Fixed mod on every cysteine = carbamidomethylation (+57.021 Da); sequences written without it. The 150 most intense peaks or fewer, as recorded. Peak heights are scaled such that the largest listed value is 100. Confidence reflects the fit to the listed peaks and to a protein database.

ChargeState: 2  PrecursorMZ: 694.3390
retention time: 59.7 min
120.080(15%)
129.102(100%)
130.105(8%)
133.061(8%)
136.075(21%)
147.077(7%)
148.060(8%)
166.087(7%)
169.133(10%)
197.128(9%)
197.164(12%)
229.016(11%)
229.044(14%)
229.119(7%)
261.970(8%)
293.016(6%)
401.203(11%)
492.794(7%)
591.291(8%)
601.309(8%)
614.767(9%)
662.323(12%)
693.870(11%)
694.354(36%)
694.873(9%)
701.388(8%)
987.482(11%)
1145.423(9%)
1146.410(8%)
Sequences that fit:
- KEQEFPVEPVGE (high, 90%)
Modified residues: none; Monoisotopic mass: 1386.6667 Da; Precursor error: -2.4 ppm; Explained intensity: 14%; Cleavages seen: 3 of 11; Source protein: Rho-associated protein kinase 2 (ROCK2, O75116); Position in protein: 1240-1251; Organism: Homo sapiens; Measured neutral mass: 1386.663 Da
Peaks accounted for:
120.080  imm(F)
148.060  y1
401.203  y4
662.323  b5
987.482  b8

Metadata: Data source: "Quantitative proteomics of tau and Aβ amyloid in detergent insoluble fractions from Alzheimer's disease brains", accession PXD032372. The sample was obtained from Homo sapiens. Sample conditions: material: frontal cortex; clinical group: Alzheimer's disease. Enzymatic digestion was performed using Lys-N. Acquisition: HCD on Orbitrap Eclipse.